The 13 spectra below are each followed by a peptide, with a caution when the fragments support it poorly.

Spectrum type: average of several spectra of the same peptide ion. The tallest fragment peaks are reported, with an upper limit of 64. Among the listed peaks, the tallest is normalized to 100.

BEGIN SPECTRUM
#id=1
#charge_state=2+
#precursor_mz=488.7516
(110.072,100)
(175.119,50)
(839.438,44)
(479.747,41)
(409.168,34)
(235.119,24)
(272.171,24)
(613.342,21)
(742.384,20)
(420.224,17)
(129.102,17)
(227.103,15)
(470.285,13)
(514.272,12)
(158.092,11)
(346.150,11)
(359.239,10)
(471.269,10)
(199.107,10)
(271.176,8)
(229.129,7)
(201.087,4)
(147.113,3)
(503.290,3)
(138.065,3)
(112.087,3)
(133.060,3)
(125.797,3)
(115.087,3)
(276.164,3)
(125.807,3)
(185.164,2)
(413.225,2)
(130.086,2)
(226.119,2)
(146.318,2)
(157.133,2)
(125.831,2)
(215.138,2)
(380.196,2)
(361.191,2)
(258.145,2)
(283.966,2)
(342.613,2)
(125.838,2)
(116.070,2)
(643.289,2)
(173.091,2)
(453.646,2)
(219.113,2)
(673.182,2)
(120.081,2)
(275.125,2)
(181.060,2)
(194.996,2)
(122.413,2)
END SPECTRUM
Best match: HPEVTHTR
Match probability: 99%
Runners-up: n/a
Modified residues: none
Matched intensity: 66%
Taxon: Escherichia coli
Order not shown by the fragments: none
Annotation: 110.072 imm. H; 112.087 imm. R-NH3; 158.092 y1-NH3; 175.119 y1; 199.107 int(PE-CO); 227.103 int(PE); 235.119 b2; 276.164 y2; 346.150 b3-H2O; 413.225 y3; 420.224 y7++; 479.747 prec-H2O++; 514.272 y4; 613.342 y5; 742.384 y6; 839.438 y7

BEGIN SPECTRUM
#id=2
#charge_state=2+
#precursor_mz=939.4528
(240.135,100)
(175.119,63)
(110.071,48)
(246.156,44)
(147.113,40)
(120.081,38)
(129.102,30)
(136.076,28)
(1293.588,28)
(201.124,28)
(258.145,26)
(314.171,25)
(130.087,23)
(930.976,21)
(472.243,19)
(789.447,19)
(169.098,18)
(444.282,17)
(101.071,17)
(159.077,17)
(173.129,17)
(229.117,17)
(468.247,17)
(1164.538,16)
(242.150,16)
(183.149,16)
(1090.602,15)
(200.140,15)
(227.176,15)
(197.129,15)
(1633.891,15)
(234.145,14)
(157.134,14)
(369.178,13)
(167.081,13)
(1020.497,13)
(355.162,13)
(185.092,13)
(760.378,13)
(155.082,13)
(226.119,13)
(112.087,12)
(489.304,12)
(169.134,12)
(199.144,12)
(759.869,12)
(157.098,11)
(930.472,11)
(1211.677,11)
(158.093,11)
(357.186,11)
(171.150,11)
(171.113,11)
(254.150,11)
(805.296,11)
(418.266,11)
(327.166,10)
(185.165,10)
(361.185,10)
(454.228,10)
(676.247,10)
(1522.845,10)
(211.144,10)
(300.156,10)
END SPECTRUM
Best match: GTVVDIPALC(gsh)DALASK
Match probability: 99%
Runners-up: n/a
Modified residues: glutathionylation on C10
Matched intensity: 31%
Taxon: Escherichia coli
Order not shown by the fragments: G1-T2, V4-D5, P7-D11, L13-A14
Annotation: 129.102 y1-H2O; 130.087 y1-NH3; 147.113 y1; 159.077 b2; 234.145 y2; 240.135 b3-H2O; 258.145 b3; 300.156 int(DAL); 314.171 int(VVD); 418.266 y4; 454.228 b5-H2O; 472.243 b5; 489.304 y5; 805.296 int(PALC(gsh)D); 1293.588 y10

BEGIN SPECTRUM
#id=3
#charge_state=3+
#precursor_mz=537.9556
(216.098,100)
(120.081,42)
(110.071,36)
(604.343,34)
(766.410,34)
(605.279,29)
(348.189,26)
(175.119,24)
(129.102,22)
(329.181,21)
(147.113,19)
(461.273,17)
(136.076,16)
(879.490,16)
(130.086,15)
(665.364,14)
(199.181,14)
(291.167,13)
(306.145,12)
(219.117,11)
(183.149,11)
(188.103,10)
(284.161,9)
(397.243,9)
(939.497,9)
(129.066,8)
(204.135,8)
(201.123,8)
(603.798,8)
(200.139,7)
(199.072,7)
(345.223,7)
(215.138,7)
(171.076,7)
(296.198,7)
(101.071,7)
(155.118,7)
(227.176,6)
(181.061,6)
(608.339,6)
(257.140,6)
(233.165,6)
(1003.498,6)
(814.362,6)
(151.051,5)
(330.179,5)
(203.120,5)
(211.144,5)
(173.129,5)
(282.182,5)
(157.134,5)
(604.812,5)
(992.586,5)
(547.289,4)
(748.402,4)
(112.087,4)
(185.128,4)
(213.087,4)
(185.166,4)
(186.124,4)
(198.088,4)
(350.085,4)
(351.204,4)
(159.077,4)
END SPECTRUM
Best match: M(ox)TRTNLITGFLGSGK
Match probability: 99%
Runners-up: n/a
Modified residues: oxidation on M1
Matched intensity: 41%
Taxon: Escherichia coli
Order not shown by the fragments: M1-R3, T4-N5
Annotation: 112.087 imm. R-NH3; 120.081 imm. F; 129.102 y1-H2O; 130.086 y1-NH3; 147.113 y1; 186.124 y2-H2O; 204.135 y2; 291.167 y3; 306.145 int(TGF); 329.181 int(TNL); 330.179 y4-H2O; 348.189 y4; 461.273 y5; 604.343 y12++; 608.339 y6; 665.364 y7; 748.402 y8-H2O; 766.410 y8; 879.490 y9; 992.586 y10

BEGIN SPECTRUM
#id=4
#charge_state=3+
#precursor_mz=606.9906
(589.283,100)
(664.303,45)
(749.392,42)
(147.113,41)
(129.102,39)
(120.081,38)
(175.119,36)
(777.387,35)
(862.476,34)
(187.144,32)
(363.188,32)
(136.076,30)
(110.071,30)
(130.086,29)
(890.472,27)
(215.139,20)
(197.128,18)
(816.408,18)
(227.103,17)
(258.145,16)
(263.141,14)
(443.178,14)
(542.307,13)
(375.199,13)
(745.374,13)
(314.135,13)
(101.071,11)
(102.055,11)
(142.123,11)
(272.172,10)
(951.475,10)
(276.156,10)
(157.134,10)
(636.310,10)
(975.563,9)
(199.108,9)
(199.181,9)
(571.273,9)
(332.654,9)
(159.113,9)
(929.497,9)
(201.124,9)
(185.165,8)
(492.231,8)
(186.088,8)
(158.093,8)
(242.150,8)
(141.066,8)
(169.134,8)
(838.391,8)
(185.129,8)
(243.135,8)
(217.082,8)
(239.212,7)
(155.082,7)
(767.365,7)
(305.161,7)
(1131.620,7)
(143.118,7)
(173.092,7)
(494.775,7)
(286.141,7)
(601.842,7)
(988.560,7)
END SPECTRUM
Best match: ITANQNLIIAGVPESEK with a sodium ion in place of a proton (+21.982 Da) (unlocalised)
Match probability: 90%
Runners-up: n/a
Taxon: Escherichia coli
Annotation: 101.071 imm. Q; 102.055 imm. E; 129.102 y1-H2O; 130.086 y1-NH3; 147.113 y1; 173.092 y3-H2O++; 187.144 a2; 197.128 b2-H2O; 215.139 b2; 242.150 int(IAG); 258.145 y2-H2O; 276.156 y2; 363.188 y3; 838.391 y8; 951.475 y9

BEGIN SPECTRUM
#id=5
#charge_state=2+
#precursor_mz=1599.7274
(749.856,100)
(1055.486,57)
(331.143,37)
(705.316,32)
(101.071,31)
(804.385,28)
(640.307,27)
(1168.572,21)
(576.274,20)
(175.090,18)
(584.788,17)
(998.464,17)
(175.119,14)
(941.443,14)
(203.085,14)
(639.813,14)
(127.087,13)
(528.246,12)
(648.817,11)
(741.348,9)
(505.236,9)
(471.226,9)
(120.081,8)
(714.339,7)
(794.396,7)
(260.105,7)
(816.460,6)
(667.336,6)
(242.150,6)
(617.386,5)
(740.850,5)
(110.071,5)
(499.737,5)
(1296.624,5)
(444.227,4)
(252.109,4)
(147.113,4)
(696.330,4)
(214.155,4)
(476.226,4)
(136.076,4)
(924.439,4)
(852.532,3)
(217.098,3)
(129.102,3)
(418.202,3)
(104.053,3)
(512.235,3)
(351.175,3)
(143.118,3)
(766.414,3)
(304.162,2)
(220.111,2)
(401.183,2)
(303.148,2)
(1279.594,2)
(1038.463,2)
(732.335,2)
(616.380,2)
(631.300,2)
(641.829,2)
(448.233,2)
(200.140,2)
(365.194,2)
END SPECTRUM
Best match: EAGVPVFGICYGMQTM(ox)AMQLGGHVEASNER
Match probability: 45%
Runners-up: EAGVPVFGICYGM(ox)QTMAMQLGGHVEASNER (35%); EAGVPVFGICYGMQTMAM(ox)QLGGHVEASNER (10%)
Annotation (first sequence): 101.071 imm. Q; 104.053 imm. M; 110.071 imm. H; 120.081 imm. F; 136.076 imm. Y; 175.119 y1; 252.109 int(GGH); 304.162 y2; 331.143 int(AMQ); 351.175 int(GGHV); 365.194 int(LGGH); 418.202 y3; 444.227 int(AMQL); 505.236 y4; 576.274 y5; 705.316 y6; 804.385 y7; 941.443 y8; 998.464 y9; 1038.463 y10-NH3; 1055.486 y10; 1168.572 y11; 1279.594 y12-NH3; 1296.624 y12

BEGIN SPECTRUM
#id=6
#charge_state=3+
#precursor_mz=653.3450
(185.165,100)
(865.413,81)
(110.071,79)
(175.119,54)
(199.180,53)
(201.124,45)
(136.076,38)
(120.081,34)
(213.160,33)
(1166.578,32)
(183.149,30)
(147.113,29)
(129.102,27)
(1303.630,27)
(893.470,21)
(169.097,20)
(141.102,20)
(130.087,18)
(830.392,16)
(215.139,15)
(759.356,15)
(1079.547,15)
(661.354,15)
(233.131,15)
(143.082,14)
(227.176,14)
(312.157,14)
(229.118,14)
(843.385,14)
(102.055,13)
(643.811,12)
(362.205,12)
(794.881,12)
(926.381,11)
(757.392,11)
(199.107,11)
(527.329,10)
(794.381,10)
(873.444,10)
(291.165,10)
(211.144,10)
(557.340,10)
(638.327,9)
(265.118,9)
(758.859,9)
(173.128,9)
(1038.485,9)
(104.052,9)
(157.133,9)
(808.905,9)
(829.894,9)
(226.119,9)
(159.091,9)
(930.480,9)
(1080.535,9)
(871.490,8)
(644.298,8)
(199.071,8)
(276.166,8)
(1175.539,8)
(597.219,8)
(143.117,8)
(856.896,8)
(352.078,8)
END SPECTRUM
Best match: VIESLIHSGEPLGLEAGSK, carrying a sodium ion in place of a proton (+21.982 Da) at an undetermined site
Match probability: 99%
Runners-up: n/a
Taxon: Escherichia coli
Annotation: 102.055 imm. E; 110.071 imm. H; 129.102 y1-H2O; 130.087 y1-NH3; 147.113 y1; 185.165 a2; 213.160 b2; 291.165 y3; 362.205 y4; 643.811 y13-NH3++; 661.354 y7; 871.490 y9; 873.444 y17++; 1079.547 y11; 1080.535 y11 isotope; 1166.578 y12; 1303.630 y13

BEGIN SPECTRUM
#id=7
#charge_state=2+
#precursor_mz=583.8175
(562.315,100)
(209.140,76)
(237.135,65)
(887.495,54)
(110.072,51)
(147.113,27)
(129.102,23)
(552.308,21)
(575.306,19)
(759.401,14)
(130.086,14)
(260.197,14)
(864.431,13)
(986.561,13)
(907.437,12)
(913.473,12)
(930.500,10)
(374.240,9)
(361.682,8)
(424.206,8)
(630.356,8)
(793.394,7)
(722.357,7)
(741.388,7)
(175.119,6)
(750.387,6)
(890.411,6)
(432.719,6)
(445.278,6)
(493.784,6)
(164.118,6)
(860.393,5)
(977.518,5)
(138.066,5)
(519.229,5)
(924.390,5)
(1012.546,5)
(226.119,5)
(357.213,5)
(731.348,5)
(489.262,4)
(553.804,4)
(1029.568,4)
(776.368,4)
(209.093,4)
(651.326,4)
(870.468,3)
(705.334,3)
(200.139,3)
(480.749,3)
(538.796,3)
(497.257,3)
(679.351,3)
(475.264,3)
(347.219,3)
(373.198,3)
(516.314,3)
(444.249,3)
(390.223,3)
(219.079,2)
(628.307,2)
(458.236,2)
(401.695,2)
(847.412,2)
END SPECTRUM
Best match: HVK(carb)ENAANIK
Match probability: 65%
Runners-up: (carb)-HVKENAANIK (35%)
Taxon: Escherichia coli
Annotation (first sequence): 110.072 imm. H; 129.102 y1-H2O; 130.086 y1-NH3; 147.113 y1; 209.140 a2; 237.135 b2; 260.197 y2; 357.213 y3-NH3; 361.682 b6++; 374.240 y3; 390.223 b3-H2O; 445.278 y4; 516.314 y5; 575.306 prec-NH3++; 630.356 y6; 651.326 b5; 705.334 b6-NH3; 722.357 b6; 741.388 y7-H2O; 759.401 y7; 776.368 b7-NH3; 793.394 b7; 890.411 b8-NH3; 907.437 b8; 913.473 y8-NH3; 930.500 y8; 1012.546 y9-NH3; 1029.568 y9

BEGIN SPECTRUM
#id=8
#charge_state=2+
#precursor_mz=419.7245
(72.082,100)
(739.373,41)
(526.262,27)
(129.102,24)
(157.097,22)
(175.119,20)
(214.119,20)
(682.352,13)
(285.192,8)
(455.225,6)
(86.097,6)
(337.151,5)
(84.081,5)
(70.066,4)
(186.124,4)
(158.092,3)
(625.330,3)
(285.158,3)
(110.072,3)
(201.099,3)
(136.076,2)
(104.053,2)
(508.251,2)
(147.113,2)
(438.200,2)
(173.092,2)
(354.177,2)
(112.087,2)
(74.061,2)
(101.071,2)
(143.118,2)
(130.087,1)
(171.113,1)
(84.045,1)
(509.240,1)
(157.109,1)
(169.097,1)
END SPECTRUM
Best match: VGGVATY(ox)R
Match probability: 99%
Runners-up: n/a
Modified residues: oxidation on Y7
Matched intensity: 89%
Taxon: Escherichia coli
Order not shown by the fragments: none
Annotation: 72.082 imm. V; 74.061 imm. T; 112.087 imm. R-NH3; 129.102 a2; 136.076 imm. Y; 143.118 int(VA-CO); 157.097 b2; 157.109 y1-H2O; 158.092 y1-NH3; 171.113 int(VA); 173.092 int(AT); 175.119 y1; 186.124 a3; 214.119 b3; 285.158 int(GGVA); 337.151 y2-NH3; 354.177 y2; 438.200 y3-NH3; 455.225 y3; 508.251 y4-H2O; 509.240 y4-NH3; 526.262 y4; 625.330 y5; 682.352 y6; 739.373 y7

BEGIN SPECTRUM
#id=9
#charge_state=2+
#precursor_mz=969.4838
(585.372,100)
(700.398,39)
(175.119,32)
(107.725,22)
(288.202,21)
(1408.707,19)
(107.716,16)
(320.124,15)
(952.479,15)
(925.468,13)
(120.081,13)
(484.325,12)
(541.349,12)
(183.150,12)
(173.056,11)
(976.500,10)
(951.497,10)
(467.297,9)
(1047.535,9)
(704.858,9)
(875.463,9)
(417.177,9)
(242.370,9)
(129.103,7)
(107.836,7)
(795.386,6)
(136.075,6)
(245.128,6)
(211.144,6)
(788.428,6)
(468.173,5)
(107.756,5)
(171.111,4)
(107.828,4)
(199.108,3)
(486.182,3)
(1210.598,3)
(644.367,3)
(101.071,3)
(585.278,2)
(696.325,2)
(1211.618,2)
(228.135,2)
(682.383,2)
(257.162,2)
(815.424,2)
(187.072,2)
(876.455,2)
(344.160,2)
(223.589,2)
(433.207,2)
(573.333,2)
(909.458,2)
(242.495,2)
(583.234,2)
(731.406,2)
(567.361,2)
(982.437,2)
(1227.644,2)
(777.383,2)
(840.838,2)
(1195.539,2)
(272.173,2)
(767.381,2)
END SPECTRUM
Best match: (carb)-EFPLPTYATSGSAGLDLR
Match probability: 99%
Runners-up: n/a
Modified residues: carbamylation on the N-terminus
Matched intensity: 34%
Taxon: Escherichia coli
Order not shown by the fragments: P5-T6, G14-D16
Annotation: 120.081 imm. F; 136.075 imm. Y; 173.056 b1; 175.119 y1; 288.202 y2; 320.124 b2; 417.177 b3; 433.207 int(PTYA); 573.333 y5; 644.367 y6; 704.858 y14++; 731.406 y7; 788.428 y8; 875.463 y9; 876.455 y9 isotope; 976.500 y10; 1047.535 y11; 1210.598 y12; 1211.618 y12 isotope; 1408.707 y14

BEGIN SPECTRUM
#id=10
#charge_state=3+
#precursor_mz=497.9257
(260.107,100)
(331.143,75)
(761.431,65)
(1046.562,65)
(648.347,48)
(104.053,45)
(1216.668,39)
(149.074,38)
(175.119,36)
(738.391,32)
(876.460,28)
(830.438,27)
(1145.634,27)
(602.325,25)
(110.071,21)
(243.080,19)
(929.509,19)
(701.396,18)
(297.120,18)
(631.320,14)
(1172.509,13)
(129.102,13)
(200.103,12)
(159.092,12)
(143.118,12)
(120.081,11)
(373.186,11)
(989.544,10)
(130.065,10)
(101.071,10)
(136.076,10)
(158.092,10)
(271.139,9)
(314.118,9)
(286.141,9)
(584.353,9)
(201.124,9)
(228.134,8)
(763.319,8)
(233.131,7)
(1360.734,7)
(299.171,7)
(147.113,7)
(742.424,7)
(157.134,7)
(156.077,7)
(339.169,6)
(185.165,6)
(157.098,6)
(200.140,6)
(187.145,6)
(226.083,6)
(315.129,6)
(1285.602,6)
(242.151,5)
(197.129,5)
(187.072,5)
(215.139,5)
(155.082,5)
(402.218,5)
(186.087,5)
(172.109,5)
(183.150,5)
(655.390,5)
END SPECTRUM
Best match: M(ox)QAVGLDLPFQTR
Match probability: 99%
Runners-up: n/a
Modified residues: oxidation on M1
Matched intensity: 40%
Taxon: Escherichia coli
Order not shown by the fragments: M1-Q2, P9-T12
Annotation: 101.071 imm. Q; 104.053 imm. M; 120.081 imm. F; 158.092 y1-NH3; 175.119 y1; 228.134 int(AVG); 286.141 int(GLD); 299.171 int(QAV); 373.186 int(PFQ); 631.320 y5-NH3; 648.347 y5; 761.431 y6; 876.460 y7; 989.544 y8; 1046.562 y9; 1145.634 y10; 1216.668 y11

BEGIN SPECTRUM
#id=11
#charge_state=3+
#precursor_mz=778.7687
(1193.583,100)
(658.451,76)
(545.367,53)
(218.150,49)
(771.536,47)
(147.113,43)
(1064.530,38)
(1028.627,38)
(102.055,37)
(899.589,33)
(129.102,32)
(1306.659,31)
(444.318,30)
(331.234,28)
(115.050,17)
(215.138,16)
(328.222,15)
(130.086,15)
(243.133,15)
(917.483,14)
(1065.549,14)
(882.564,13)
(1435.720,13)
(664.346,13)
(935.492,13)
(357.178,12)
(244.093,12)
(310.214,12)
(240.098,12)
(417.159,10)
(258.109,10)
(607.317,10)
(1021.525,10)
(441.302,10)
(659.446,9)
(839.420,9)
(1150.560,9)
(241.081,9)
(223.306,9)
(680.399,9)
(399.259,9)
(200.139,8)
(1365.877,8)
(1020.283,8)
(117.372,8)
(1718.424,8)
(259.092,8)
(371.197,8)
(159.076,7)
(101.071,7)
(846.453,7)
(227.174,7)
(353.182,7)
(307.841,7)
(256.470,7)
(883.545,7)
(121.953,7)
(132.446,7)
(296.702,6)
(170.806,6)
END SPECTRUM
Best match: (carb)-AEILHGISAEELEQLITLIAK
Match probability: 99%
Runners-up: n/a
Modified residues: carbamylation on the N-terminus
Matched intensity: 89%
Taxon: Escherichia coli
Order not shown by the fragments: L4-H5, I7-A9
Annotation: 101.071 imm. Q; 102.055 imm. E; 115.050 b1; 129.102 y1-H2O; 130.086 y1-NH3; 147.113 y1; 159.076 int(SA); 200.139 y2-H2O; 215.138 int(IT); 218.150 y2; 227.174 int(IL); 240.098 int(EQ-H2O); 241.081 int(EE-H2O); 243.133 int(EI); 244.093 b2; 258.109 int(EQ); 259.092 int(EE); 310.214 int(LIT-H2O); 328.222 int(LIT); 331.234 y3; 353.182 int(LEQ-H2O); 357.178 b3; 371.197 int(LEQ); 399.259 int(TLIA); 417.159 int(SAEE); 441.302 y8-H2O++; 444.318 y4; 545.367 y5; 607.317 b5; 658.451 y6; 659.446 y6 isotope; 664.346 b6; 771.536 y7; 846.453 b8-H2O; 882.564 y8-NH3; 899.589 y8; 917.483 b9-H2O; 935.492 b9; 1028.627 y9; 1064.530 b10; 1065.549 b10 isotope; 1193.583 b11; 1306.659 b12; 1435.720 b13

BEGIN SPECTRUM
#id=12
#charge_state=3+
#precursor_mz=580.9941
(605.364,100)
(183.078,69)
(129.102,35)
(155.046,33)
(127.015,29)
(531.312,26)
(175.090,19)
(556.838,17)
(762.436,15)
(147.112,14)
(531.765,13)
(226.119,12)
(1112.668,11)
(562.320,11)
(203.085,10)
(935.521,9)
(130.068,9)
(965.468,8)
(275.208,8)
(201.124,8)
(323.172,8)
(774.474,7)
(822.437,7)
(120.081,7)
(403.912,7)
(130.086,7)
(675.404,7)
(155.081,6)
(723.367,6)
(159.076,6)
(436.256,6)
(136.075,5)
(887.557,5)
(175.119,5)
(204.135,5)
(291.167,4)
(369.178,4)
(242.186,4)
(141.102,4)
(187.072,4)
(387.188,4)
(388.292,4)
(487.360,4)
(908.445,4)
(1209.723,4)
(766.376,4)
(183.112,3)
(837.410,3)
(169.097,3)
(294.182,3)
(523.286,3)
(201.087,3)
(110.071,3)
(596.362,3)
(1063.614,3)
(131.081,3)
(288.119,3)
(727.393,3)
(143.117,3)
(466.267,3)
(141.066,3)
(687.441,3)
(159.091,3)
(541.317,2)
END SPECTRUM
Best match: GQKM(ox)APPQISAEVLKK
Match probability: 99%
Runners-up: n/a
Modified residues: oxidation on M4
Matched intensity: 38%
Taxon: Escherichia coli
Order not shown by the fragments: G1-A5, P7-Q8, A11-E12
Annotation: 129.102 y1-H2O; 130.086 y1-NH3; 147.112 y1; 275.208 y2; 288.119 int(SAE); 323.172 int(PPQ); 387.188 int(SAEV); 388.292 y3; 436.256 int(PPQI); 487.360 y4; 523.286 int(PPQIS); 556.838 y10++; 596.362 y11-H2O++; 605.364 y11++; 687.441 y6; 774.474 y7; 887.557 y8; 1112.668 y10; 1209.723 y11

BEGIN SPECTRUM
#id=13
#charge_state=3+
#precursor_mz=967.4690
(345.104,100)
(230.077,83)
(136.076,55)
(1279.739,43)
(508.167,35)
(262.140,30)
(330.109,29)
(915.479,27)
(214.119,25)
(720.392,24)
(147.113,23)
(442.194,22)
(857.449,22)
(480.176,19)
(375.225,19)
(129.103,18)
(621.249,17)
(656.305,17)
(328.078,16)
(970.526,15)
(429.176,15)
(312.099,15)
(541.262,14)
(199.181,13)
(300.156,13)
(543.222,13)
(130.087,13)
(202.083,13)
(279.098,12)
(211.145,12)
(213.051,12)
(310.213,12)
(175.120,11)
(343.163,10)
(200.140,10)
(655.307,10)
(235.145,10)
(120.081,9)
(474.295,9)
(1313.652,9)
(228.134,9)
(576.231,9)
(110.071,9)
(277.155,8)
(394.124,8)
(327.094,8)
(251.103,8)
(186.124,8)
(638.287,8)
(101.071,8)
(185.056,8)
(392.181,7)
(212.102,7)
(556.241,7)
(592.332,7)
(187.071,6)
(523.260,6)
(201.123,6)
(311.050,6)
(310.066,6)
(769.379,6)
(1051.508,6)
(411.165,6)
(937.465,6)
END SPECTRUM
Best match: NDDYLILDAVNNQVYVNPTNEVIDK with a sodium ion in place of a proton (+21.982 Da); the site is not settled
Match probability: 90%
Runners-up: n/a
Taxon: Escherichia coli
Annotation: 101.071 imm. Q; 129.103 y1-H2O; 130.087 y1-NH3; 136.076 imm. Y; 147.113 y1; 186.124 int(VN-CO); 187.071 int(DA); 200.140 int(QV-CO); 202.083 a2; 212.102 int(NP); 213.051 b2-NH3; 214.119 int(VN); 228.134 int(QV); 230.077 b2; 251.103 int(E(na)V); 262.140 y2; 277.155 int(YL); 279.098 int(DY); 300.156 int(LDA); 327.094 b3-H2O; 328.078 b3-NH3; 345.104 b3; 375.225 y3; 392.181 int(DYL); 394.124 int(DDY); 474.295 y4; 480.176 a4; 508.167 b4; 621.249 b5; 937.465 y8; 1051.508 y9; 1313.652 y11

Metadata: Species sampled: Escherichia coli. Fragmentation was done with HCD.